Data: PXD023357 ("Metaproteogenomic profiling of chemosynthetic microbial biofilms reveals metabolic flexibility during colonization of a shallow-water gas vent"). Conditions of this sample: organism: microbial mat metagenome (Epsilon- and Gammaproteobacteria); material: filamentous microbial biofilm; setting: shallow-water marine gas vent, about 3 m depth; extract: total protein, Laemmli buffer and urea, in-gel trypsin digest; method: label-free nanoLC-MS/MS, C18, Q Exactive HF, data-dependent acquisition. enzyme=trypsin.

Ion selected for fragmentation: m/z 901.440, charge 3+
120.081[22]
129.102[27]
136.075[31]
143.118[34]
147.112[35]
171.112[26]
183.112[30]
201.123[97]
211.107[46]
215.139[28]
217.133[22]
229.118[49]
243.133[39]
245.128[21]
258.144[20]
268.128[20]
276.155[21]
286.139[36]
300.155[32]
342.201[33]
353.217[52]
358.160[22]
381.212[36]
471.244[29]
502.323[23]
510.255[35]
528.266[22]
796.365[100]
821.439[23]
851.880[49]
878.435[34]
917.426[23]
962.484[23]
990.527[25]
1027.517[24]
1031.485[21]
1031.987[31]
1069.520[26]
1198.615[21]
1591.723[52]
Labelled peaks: -
Leading candidate: no reliable match
Precursor neutral mass: 2701.298 Da